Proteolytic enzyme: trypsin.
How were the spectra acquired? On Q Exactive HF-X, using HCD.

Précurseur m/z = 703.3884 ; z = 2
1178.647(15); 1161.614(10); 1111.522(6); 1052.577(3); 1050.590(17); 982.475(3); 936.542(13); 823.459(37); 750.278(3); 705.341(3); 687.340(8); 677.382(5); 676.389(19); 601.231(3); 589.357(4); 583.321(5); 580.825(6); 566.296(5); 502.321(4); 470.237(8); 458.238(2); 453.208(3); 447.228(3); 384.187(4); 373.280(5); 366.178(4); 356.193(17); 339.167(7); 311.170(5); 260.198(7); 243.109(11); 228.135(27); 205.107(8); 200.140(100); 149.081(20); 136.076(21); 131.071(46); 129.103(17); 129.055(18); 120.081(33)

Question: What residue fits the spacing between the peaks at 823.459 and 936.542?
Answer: Observed difference: 113.083. Matching residue: leucine or isoleucine (L/I). Residue mass: 113.084.

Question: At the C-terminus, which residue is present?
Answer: K, that is, lysine.

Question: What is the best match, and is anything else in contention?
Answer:
1. NIQNIFSSEILK	confident

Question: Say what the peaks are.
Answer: a2 200.140 | y7 823.459 | imm(F) 120.081 | b2 228.135 | y6 676.389 | y1-H2O 129.103 | b3 356.193 | y9 1050.590 | y10 1178.647 | y8 936.542 | int(QN) 243.109 | y10-NH3 1161.614 | b4 470.237 | b3-NH3 339.167 | y2 260.198 | y10-H2O++ 580.825 | y3 373.280 | b5 583.321 | b5-NH3 566.296 | y5 589.357 | y4 502.321 | b4-NH3 453.208

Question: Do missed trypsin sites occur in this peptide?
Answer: Missed cleavages: none.

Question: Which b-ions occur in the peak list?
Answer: b2, b3, b4 and b5.

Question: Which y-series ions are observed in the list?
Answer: y2, y3, y4, y5, y6, y7, y8, y9 and y10.

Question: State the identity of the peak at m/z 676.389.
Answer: The ion y6 gives the peak at m/z 676.389; it corresponds to the last 6 residues (SSEILK), charge 1+.